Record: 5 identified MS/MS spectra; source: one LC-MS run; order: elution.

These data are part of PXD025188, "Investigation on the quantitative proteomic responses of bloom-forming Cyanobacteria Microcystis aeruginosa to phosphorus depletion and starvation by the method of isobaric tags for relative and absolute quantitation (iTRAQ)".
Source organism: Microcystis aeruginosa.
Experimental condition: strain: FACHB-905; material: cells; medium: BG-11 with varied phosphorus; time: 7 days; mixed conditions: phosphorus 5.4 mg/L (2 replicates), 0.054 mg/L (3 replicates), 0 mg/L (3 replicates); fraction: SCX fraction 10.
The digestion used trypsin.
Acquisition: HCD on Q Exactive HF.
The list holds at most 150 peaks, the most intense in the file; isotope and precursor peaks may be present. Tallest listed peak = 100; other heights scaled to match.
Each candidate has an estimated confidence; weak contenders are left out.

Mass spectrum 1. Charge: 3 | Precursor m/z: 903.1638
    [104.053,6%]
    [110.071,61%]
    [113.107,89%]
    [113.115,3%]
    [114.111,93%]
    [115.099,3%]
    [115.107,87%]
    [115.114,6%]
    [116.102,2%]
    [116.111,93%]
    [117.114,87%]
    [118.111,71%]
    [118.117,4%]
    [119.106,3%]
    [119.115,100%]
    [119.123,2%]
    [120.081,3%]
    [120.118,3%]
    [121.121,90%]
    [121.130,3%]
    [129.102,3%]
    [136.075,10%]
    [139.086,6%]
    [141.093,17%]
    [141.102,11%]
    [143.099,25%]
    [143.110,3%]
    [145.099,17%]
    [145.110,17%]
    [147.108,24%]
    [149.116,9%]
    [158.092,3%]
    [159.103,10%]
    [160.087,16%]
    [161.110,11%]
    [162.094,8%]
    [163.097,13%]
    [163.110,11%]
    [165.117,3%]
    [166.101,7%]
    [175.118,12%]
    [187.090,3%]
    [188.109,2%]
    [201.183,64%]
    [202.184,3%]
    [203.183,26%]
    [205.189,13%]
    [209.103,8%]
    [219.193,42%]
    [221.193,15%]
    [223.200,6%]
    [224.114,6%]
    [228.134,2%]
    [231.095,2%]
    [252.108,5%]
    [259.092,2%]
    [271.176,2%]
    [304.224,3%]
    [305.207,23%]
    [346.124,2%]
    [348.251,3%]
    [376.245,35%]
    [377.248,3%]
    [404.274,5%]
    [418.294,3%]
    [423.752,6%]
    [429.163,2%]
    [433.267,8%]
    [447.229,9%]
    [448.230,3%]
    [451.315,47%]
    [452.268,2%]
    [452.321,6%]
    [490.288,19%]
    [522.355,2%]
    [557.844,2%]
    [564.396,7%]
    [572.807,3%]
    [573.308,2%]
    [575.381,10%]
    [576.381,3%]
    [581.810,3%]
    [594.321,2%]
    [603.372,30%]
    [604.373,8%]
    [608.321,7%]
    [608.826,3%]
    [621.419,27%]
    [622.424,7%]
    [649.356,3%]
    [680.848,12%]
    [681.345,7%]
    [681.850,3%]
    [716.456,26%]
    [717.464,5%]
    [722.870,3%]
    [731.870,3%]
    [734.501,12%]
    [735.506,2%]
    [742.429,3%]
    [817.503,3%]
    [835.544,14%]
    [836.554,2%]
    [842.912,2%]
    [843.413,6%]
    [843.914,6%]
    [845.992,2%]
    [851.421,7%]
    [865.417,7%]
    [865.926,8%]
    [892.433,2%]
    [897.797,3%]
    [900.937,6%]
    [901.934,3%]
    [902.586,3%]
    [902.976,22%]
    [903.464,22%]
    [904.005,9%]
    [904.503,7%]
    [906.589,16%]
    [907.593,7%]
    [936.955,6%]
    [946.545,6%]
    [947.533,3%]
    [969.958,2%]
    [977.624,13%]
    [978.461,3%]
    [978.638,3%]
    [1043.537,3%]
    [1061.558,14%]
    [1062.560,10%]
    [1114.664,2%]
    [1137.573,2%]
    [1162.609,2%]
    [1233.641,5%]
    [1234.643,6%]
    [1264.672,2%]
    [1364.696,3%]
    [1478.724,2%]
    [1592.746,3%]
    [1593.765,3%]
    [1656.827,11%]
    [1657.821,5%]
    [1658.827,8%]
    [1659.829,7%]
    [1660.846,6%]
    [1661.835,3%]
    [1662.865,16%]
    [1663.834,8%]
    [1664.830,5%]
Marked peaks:
  451.32 y1
  564.40 y2
  621.42 y3
  734.50 y4
  835.54 y5
  906.59 y6
  977.62 y7
  1114.66 y8
  557.84 y8 2+
  376.25 b1
  433.27 b2
  490.29 b3
  603.37 b4
  716.46 b5
  817.50 b6
  946.55 b7
  1061.56 b8
  1162.61 b9
  1233.64 b10
  1364.70 b11
  1478.72 b12
  865.42 b14 2+
  900.94 b15 2+
  1043.54 b18 2+
  936.96 y15-NH3 2+
  892.43 b15-NH3 2+
  978.46 b17-NH3 2+
  348.25 a1
  575.38 a4
  228.13 internal GGI
  346.12 internal TED
  104.05 M immonium
  110.07 H immonium
  305.21 intact tag
  113.11 reporter ion
  113.12 reporter ion
  114.11 reporter ion
  115.11 reporter ion
  115.11 reporter ion
  116.10 reporter ion
  116.11 reporter ion
  117.11 reporter ion
  118.11 reporter ion
  118.12 reporter ion
  119.11 reporter ion
  119.12 reporter ion
  120.12 reporter ion
  121.12 reporter ion
  377.25 b1 M+1
  452.32 y1 M+1
  576.38 a4 M+1
  604.37 b4 M+1
  622.42 y3 M+1
  717.46 b5 M+1
  735.51 y4 M+1
  836.55 y5 M+1
  865.93 b14 2+ M+1
  907.59 y6 M+1
  1062.56 b8 M+1
  1234.64 b10 M+1
Assignment: [iTRAQ8plex]-AGGIITEDTAMNNHAATIGLK[iTRAQ8plex] with an M+1 precursor
Confidence in the match: confident, 99%
Alternative assignments: none
Protein's organism: Microcystis aeruginosa

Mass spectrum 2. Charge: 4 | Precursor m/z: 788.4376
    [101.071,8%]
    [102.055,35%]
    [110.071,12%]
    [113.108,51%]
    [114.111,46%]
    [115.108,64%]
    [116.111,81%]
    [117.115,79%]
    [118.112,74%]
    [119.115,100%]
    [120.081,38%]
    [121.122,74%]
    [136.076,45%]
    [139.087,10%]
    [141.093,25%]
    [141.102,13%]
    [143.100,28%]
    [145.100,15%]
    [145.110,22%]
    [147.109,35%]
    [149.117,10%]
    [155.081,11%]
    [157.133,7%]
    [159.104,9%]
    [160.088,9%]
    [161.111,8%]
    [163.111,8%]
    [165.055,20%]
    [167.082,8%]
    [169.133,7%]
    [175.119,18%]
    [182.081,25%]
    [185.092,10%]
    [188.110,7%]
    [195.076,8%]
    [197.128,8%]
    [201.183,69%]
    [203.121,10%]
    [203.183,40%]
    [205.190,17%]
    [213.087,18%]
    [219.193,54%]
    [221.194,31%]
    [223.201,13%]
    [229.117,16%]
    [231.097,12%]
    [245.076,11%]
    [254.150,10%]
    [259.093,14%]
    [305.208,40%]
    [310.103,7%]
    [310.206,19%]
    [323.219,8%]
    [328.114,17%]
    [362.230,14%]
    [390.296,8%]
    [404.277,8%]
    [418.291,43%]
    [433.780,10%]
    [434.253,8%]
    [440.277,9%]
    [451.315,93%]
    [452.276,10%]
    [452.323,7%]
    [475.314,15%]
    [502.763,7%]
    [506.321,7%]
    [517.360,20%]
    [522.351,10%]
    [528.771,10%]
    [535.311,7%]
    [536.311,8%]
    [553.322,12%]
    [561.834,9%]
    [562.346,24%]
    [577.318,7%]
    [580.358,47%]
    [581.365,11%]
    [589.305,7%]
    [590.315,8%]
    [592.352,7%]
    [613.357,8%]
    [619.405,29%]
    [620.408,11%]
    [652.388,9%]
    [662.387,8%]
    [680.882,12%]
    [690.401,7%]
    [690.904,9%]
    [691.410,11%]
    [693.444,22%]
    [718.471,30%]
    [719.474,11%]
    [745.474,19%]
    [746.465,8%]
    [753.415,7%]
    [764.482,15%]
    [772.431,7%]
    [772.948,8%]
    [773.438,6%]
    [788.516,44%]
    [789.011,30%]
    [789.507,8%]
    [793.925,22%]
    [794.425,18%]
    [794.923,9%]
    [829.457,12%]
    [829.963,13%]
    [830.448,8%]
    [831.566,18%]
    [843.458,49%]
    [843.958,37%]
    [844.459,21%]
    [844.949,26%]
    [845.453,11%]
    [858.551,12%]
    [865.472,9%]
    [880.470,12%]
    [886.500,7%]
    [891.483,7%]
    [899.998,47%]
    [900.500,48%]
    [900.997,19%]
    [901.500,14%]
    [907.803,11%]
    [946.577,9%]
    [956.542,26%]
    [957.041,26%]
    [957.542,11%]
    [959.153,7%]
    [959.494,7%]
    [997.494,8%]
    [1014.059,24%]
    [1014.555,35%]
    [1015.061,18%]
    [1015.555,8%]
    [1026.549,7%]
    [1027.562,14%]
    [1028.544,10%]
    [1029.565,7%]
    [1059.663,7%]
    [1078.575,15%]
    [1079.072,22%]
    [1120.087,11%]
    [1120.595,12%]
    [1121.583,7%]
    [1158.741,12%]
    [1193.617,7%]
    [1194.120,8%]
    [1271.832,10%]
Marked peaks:
  451.32 y1
  580.36 y2
  693.44 y3
  764.48 y4
  362.23 b1
  475.31 b2
  562.35 b3
  690.40 b4
  680.88 b10 2+
  793.93 b12 2+
  843.46 b13 2+
  900.00 b14 2+
  956.54 b15 2+
  1014.06 b16 2+
  1078.58 b17 2+
  1193.62 b19 2+
  746.47 y4-H2O
  891.48 b14-NH3 2+
  1120.09 b18-H2O 2+
  101.07 Q immonium
  102.06 E immonium
  113.11 reporter ion
  114.11 reporter ion
  115.11 reporter ion
  116.11 reporter ion
  117.12 reporter ion
  118.11 reporter ion
  119.12 reporter ion
  121.12 reporter ion
  581.37 y2 M+1
  691.41 b4 M+1
  794.43 b12 2+ M+1
  794.92 b12 2+ M+2
  843.96 b13 2+ M+1
  844.46 b13 2+ M+2
  900.50 b14 2+ M+1
  901.00 b14 2+ M+2
  901.50 b14 2+ M+3
  957.04 b15 2+ M+1
  957.54 b15 2+ M+2
  1014.56 b16 2+ M+1
  1015.06 b16 2+ M+2
  1015.56 b16 2+ M+3
  1079.07 b17 2+ M+1
  1120.60 b18-H2O 2+ M+1
  1194.12 b19 2+ M+1
Assignment: [iTRAQ8plex]-GISQENASLRPEVILDETEALEK[iTRAQ8plex] with an M+1 precursor
Confidence in the match: confident, 99%
Alternative assignments: none
Protein's organism: Microcystis aeruginosa

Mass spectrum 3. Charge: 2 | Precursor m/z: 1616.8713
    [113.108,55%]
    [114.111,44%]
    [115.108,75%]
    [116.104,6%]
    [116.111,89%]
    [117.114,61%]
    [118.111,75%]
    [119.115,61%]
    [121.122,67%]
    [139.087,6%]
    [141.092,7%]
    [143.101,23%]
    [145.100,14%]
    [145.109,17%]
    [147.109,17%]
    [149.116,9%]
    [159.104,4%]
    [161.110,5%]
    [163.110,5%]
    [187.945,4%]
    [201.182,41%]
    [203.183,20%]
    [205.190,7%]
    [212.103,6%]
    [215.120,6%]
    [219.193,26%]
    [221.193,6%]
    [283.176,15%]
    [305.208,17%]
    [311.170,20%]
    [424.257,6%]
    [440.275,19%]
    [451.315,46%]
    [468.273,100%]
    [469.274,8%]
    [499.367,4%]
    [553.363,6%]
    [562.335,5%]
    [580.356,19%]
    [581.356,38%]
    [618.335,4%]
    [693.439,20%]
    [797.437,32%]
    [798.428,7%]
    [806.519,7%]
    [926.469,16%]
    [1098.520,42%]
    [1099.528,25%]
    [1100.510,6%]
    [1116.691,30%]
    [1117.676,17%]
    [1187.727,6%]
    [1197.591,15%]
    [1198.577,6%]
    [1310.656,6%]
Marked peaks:
  451.32 y1
  580.36 y2
  693.44 y3
  806.52 y4
  1116.69 y8
  1187.73 y9
  468.27 b1
  581.36 b2
  797.44 b4
  926.47 b5
  1098.52 b7
  1197.59 b8
  1310.66 b9
  440.28 a1
  553.36 a2
  212.10 internal PGG
  311.17 internal PGGV
  305.21 intact tag
  113.11 reporter ion
  114.11 reporter ion
  115.11 reporter ion
  116.10 reporter ion
  116.11 reporter ion
  117.11 reporter ion
  118.11 reporter ion
  119.12 reporter ion
  121.12 reporter ion
  469.27 b1 M+1
  1099.53 b7 M+1
Assignment: [iTRAQ8plex]-YITDEGDVLGVDTFGASAPGGVILEK[iTRAQ8plex] with an M+1 precursor
Confidence in the match: confident, 99%
Alternative assignments: none
Protein's organism: Microcystis aeruginosa

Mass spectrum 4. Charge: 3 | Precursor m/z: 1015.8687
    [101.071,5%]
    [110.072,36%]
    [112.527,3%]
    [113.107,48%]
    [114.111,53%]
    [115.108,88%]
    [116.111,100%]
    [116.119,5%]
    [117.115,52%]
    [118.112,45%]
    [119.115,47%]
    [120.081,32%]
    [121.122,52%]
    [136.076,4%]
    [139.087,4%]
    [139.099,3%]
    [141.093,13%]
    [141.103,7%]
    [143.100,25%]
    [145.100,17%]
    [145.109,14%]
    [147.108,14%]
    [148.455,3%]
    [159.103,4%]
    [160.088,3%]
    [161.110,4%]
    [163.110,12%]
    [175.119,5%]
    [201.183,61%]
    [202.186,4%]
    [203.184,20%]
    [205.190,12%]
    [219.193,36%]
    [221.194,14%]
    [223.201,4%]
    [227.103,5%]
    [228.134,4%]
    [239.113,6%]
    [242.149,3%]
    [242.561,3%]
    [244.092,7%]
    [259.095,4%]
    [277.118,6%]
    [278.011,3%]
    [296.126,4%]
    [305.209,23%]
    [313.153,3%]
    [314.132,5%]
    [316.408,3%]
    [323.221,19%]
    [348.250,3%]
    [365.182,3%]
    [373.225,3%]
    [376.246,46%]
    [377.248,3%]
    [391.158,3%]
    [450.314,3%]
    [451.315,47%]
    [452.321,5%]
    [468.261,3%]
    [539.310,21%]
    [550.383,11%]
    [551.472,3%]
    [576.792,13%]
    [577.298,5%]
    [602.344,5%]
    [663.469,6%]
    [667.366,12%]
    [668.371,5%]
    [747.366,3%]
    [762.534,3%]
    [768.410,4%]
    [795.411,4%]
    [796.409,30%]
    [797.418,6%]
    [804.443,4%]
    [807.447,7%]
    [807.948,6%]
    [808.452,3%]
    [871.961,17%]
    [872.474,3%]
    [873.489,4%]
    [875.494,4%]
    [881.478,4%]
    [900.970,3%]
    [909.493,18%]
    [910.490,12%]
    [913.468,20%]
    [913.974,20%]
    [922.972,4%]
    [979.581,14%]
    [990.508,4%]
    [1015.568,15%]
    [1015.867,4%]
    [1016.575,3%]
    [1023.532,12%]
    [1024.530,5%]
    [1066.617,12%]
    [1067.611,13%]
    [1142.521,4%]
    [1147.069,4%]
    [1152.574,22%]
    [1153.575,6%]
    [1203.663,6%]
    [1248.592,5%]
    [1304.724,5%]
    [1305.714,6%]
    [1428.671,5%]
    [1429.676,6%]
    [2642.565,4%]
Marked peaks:
  451.32 y1
  550.38 y2
  663.47 y3
  762.53 y4
  979.58 y6
  1066.62 y7
  1203.66 y8
  602.34 y8 2+
  1304.72 y9
  376.25 b1
  539.31 b2
  667.37 b3
  796.41 b4
  909.49 b5
  1023.53 b6
  1152.57 b7
  1428.67 b9
  348.25 a1
  768.41 a4
  391.16 internal NEF
  101.07 Q immonium
  110.07 H immonium
  136.08 Y immonium
  305.21 intact tag
  113.11 reporter ion
  114.11 reporter ion
  115.11 reporter ion
  116.11 reporter ion
  116.12 reporter ion
  117.12 reporter ion
  118.11 reporter ion
  119.12 reporter ion
  121.12 reporter ion
  377.25 b1 M+1
  452.32 y1 M+1
  668.37 b3 M+1
  797.42 b4 M+1
  910.49 b5 M+1
  1024.53 b6 M+1
  1067.61 y7 M+1
  1153.58 b7 M+1
  1429.68 b9 M+1
Assignment: [iTRAQ8plex]-AYQEINEFEAQLTHSGC[Carbamidomethyl]VLVK[iTRAQ8plex] with an M+1 precursor
Confidence in the match: fairly confident, 85%
Alternative assignments: [iTRAQ8plex]-AYQEINEFEAQ[Deamidated]LTHSGC[Carbamidomethyl]VLVK[iTRAQ8plex] [doubtful, 15%]
The 1 Da shift has two readings: isotope or deamidation.
Protein's organism: Microcystis aeruginosa

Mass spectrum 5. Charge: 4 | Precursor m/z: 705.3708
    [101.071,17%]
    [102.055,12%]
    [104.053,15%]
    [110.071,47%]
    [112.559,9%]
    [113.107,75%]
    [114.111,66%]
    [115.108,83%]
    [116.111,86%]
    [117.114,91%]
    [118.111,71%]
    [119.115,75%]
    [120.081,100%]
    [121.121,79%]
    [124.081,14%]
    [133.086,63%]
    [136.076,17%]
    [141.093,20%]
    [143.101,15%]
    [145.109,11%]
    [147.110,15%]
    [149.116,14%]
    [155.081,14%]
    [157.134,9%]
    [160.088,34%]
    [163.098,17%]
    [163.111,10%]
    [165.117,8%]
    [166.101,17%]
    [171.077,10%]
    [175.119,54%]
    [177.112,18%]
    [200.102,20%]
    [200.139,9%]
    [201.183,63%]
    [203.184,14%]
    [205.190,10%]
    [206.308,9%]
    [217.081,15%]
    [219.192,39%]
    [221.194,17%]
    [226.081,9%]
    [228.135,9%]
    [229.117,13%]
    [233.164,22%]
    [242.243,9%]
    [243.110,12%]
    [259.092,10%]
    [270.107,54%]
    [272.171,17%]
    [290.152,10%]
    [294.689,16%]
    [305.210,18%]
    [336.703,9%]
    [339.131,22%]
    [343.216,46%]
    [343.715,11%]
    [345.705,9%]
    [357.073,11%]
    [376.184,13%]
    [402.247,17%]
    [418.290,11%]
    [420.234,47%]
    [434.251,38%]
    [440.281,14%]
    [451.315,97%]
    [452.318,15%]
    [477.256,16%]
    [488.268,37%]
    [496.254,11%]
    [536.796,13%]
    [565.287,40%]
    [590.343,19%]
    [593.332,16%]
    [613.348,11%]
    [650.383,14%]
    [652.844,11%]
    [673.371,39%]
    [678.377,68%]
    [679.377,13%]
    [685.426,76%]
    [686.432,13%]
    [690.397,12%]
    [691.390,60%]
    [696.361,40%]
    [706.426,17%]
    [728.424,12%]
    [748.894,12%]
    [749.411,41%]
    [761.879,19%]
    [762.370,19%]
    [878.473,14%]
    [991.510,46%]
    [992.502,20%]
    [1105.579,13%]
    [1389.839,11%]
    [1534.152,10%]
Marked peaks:
  451.32 y1
  294.69 y2 2+
  685.43 y3
  343.22 y3 2+
  1105.58 y7
  434.25 b1
  565.29 b2
  678.38 b3
  749.41 b4
  991.51 b6
  650.38 a3
  376.18 internal FLD
  101.07 Q immonium
  102.06 E immonium
  104.05 M immonium
  110.07 H immonium
  305.21 intact tag
  113.11 reporter ion
  114.11 reporter ion
  115.11 reporter ion
  116.11 reporter ion
  117.11 reporter ion
  118.11 reporter ion
  119.12 reporter ion
  121.12 reporter ion
  343.72 y3 2+ M+1
  452.32 y1 M+1
  679.38 b3 M+1
  686.43 y3 M+1
Assignment: [iTRAQ8plex]-EMIAQNIFLDMTSDFAPHK[iTRAQ8plex] with an M+2 precursor
Confidence in the match: confident, 99%
Alternative assignments: none
Protein's organism: Microcystis aeruginosa